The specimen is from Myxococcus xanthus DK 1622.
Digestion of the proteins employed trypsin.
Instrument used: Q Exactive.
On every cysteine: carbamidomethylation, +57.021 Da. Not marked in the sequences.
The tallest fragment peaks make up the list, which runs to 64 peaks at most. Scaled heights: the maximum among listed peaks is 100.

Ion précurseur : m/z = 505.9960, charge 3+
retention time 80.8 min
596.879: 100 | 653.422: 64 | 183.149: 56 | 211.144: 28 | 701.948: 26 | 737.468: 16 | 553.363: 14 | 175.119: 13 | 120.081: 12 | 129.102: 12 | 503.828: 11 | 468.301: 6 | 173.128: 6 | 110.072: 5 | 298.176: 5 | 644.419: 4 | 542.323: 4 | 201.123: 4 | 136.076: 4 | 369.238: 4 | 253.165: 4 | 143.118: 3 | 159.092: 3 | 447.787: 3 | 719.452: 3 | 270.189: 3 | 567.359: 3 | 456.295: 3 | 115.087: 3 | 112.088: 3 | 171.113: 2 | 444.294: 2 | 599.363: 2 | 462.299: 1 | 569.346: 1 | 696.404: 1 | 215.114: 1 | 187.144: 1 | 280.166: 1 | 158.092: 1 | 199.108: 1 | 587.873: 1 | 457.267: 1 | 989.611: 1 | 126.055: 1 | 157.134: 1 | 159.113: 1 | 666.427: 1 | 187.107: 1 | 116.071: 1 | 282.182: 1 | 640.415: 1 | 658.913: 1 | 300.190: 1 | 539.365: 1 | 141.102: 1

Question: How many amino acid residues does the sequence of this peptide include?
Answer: 14 residues in total.

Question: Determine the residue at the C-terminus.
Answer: Arginine, symbol R.

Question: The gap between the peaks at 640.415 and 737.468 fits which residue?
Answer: With a residue mass of 97.053, proline (P) matches the gap of 97.053.

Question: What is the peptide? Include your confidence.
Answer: LPLSVLRPPVLVGR, secure

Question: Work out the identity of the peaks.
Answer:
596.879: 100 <y11++> | 653.422: 64 <y12++> | 183.149: 56 <a2> | 211.144: 28 <b2> | 701.948: 26 <y13++> | 737.468: 16 <y7> | 553.363: 14 <y10++> | 175.119: 13 <y1> | 120.081: 12 <unassigned> | 129.102: 12 <unassigned> | 503.828: 11 <y9++> | 468.301: 6 <y13+++> | 173.128: 6 <int. LS-CO> | 110.072: 5 <unassigned> | 298.176: 5 <int. PLS> | 644.419: 4 <y12-H2O++> | 542.323: 4 <unassigned> | 201.123: 4 <int. LS> | 136.076: 4 <unassigned> | 369.238: 4 <y7++> | 253.165: 4 <unassigned> | 143.118: 3 <unassigned> | 159.092: 3 <unassigned> | 447.787: 3 <unassigned> | 719.452: 3 <unassigned> | 270.189: 3 <unassigned> | 567.359: 3 <unassigned> | 456.295: 3 <int. SVLR> | 115.087: 3 <unassigned> | 112.088: 3 <Imm-R-NH3> | 171.113: 2 <unassigned> | 444.294: 2 <y4> | 599.363: 2 <unassigned> | 462.299: 1 <unassigned> | 569.346: 1 <unassigned> | 696.404: 1 <unassigned> | 215.114: 1 <y2-NH3> | 187.144: 1 <unassigned> | 280.166: 1 <int. PLS-H2O> | 158.092: 1 <y1-NH3> | 199.108: 1 <unassigned> | 587.873: 1 <y11-H2O++> | 457.267: 1 <unassigned> | 989.611: 1 <unassigned> | 126.055: 1 <unassigned> | 157.134: 1 <unassigned> | 159.113: 1 <int. SV-CO> | 666.427: 1 <int. PLSVLR> | 187.107: 1 <int. SV> | 116.071: 1 <unassigned> | 282.182: 1 <int. LSV-H2O> | 640.415: 1 <y6> | 658.913: 1 <unassigned> | 300.190: 1 <int. LSV> | 539.365: 1 <unassigned> | 141.102: 1 <unassigned>